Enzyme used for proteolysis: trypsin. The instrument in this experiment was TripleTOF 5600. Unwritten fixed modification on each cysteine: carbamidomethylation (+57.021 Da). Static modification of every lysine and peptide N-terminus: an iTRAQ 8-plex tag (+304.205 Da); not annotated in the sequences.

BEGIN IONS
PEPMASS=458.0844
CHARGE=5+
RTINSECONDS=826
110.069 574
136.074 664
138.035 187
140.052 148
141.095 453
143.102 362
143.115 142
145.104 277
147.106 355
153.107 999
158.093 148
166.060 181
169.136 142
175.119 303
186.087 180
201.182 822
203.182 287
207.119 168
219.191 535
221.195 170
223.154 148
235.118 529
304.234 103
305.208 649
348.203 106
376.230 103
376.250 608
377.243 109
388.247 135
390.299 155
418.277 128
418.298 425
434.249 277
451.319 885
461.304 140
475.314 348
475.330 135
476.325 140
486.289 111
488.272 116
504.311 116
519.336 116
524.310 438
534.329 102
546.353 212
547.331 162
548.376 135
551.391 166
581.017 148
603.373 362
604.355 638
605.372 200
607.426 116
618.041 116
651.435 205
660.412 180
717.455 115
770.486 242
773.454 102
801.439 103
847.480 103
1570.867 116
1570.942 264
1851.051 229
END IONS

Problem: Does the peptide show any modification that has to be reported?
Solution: No reportable modification.

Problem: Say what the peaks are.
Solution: 175.119: y_1+, 607.426: y_2+, 770.486: y_3+, 1570.942: y_10+, 524.310: y_10+++, 581.017: y_12+++, 418.298: b_1+, 546.353: b_2+, 603.373: b_3+, 158.093: y_1-NH3+, 1851.051: y_13-H2O+, 390.299: a_1+, 348.203: IPH internal, 110.069: imm. H, 136.074: imm. Y

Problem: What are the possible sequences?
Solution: IQGIPHLRPAEYKR [confident]